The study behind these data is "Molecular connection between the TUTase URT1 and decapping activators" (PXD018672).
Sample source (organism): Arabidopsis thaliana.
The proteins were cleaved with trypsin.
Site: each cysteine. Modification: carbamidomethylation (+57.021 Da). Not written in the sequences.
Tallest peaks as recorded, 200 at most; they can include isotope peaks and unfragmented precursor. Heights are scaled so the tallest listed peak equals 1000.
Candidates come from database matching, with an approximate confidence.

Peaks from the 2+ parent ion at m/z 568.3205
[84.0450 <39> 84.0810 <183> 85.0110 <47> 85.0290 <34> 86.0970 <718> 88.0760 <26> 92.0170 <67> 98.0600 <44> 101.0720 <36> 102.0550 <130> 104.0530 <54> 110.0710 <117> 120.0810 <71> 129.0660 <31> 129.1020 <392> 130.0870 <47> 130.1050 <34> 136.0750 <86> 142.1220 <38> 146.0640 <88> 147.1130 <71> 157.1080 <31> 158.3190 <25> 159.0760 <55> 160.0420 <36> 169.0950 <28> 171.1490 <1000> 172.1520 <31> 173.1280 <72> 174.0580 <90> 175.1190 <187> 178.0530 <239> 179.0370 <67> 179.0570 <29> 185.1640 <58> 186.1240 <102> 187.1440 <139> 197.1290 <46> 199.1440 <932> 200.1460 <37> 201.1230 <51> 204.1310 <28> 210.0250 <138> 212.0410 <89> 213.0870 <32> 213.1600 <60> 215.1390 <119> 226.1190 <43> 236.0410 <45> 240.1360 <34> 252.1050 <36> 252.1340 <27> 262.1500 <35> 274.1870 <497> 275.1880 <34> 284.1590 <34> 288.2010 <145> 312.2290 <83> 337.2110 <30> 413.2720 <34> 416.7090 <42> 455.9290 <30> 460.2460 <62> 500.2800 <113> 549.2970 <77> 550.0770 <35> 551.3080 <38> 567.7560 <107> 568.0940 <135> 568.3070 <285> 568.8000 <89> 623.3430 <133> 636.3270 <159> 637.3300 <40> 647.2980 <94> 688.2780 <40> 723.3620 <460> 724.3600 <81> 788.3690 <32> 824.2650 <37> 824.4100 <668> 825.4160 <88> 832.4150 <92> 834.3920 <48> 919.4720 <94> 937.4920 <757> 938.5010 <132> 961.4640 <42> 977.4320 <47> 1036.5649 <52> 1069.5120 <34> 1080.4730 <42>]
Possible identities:
  VVLTSSSSTVR, 99%
Modified residues: none; Precursor mass error: +1.8 ppm; Bonds covered: 8 of 10; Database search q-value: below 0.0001
Explained peaks:
y1 175.12
y2 274.19
y5 549.30
y6 636.33
y7 723.36
y8 824.41
y9 937.49
y10 1036.56
b2 199.14
b3 312.23
b4 413.27
y1-H2O 157.11
y9-H2O 919.47
y9-H2O++ 460.25
a2 171.15
internal TV-CO 173.13
internal VL-CO 185.16
internal LT-CO 187.14
internal LT-H2O 197.13
internal TV 201.12
internal VL 213.16
internal LT 215.14
imm(L/I) 86.10
a2 isotope 172.15
b2 isotope 200.15
y2 isotope 275.19
y6 isotope 637.33
y7 isotope 724.36
y8 isotope 825.42
y9 isotope 938.50